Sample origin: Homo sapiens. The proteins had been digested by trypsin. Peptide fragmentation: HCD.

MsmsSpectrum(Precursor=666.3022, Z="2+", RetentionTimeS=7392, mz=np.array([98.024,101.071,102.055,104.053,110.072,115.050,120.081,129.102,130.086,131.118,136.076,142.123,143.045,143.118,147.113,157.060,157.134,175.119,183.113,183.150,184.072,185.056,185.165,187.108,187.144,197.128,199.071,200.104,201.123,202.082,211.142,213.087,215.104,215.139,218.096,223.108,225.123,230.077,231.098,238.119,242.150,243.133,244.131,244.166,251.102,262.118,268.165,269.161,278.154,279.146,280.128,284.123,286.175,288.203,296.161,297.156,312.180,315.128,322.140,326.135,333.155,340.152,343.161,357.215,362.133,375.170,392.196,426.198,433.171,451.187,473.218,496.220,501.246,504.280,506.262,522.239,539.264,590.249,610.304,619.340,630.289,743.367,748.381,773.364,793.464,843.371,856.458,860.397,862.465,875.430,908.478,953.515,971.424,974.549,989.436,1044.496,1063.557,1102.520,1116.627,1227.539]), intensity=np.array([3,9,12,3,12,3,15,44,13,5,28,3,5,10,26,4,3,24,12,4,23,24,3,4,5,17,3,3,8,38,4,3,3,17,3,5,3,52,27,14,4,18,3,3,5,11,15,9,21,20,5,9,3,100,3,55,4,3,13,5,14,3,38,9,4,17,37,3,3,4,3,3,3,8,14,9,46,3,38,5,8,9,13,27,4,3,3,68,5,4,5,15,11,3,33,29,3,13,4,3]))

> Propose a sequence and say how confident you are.
1. (carb)-N(deam)ALESYAFNMK - confident, 99%

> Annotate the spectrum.
- 147.113: y1
- 278.154: y2
- 392.196: y3
- 539.264: y4
- 610.304: y5
- 773.364: y6
- 860.397: y7
- 989.436: y8
- 1102.520: y9
- 230.077: b2
- 343.161: b3
- 129.102: y1-H2O
- 130.086: y1-NH3
- 375.170: y3-NH3
- 522.239: y4-NH3
- 843.371: y7-NH3
- 971.424: y8-H2O
- 326.135: b3-NH3
- 202.082: a2
- 215.139: int LE-CO
- 223.108: int SY-CO
- 225.123: int LE-H2O
- 243.133: int LE
- 251.102: int SY
- 262.118: int FN
- 322.140: int SYA
- 333.155: int AFN
- 496.220: int YAFN
- 102.055: imm(E)
- 104.053: imm(M)
- 120.081: imm(F)
- 136.076: imm(Y)

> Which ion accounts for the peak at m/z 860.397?
The peak at m/z 860.397 is assigned to y7, which represents the last 7 residues (SYAFNMK), charge 1+.

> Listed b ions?
b2 and b3.